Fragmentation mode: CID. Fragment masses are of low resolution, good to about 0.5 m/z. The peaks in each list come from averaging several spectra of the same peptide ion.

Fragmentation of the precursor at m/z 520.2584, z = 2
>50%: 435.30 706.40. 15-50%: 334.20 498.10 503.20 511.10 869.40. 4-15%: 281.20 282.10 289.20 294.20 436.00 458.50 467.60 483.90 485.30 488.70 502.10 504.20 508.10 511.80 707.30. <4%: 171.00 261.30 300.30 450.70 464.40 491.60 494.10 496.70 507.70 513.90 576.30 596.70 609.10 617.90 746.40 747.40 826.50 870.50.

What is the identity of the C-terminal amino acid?
Lysine, K.

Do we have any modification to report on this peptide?
Negative.

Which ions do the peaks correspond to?
171.00 → b2
294.20 → y2
334.20 → b3
435.30 → y7 2+
502.10 → b5
511.10 → parent-H2O 2+
706.40 → y6
707.30 → y6 isotope
746.40 → b7
869.40 → y7
870.50 → y7 isotope

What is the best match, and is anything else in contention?
GIYPAEDFK
Est. probability: 0.99

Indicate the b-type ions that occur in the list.
b2, b3, b5 and b7.

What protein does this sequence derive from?
Mitotic spindle checkpoint component mad2 (mad2, O14417), residues 35 to 43.

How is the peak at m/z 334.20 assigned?
m/z 334.20 corresponds to b3, i.e. the first 3 residues (GIY), charge 1+.

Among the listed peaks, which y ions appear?
y2, y6 and y7.